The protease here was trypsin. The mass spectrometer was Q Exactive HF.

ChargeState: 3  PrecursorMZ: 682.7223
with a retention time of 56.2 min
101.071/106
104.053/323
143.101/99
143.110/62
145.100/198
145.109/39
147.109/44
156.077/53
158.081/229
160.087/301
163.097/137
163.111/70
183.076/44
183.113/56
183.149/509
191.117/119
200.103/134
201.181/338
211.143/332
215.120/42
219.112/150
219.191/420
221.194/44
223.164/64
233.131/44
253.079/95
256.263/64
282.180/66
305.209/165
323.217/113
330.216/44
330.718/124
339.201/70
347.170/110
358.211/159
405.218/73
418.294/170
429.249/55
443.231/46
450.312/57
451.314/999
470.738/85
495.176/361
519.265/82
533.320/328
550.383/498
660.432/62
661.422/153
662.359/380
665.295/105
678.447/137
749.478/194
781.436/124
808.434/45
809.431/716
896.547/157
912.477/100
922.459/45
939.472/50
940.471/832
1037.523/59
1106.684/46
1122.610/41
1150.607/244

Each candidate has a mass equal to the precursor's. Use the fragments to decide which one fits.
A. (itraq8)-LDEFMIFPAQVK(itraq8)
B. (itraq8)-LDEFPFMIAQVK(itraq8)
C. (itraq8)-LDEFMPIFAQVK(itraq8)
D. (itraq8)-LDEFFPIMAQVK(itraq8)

Answer: C

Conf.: almost certain, 99%
Assignments: 451.314 is y1+, 940.471 is b5+, 809.431 is b4+, 183.149 is internal PI-CO, 550.383 is y2+, 662.359 is b3+, 211.143 is internal PI, 533.320 is b2+, 104.053 is M immonium, 1150.607 is b7+, 749.478 is y4+, 418.294 is b1+, 305.209 is cleaved tag, 358.211 is internal PIF, 896.547 is y5+, 661.422 is y3-NH3+, 219.112 is internal FA, 678.447 is y3+, 200.103 is internal AQ, 781.436 is a4+, 191.117 is internal FA-CO, 347.170 is internal FAQ, 101.071 is Q immonium, 912.477 is a5+, 660.432 is y3-H2O+, 1037.523 is b6+, 429.249 is internal PIFA, 1106.684 is y7+, 922.459 is b5-H2O+, 1122.610 is a7+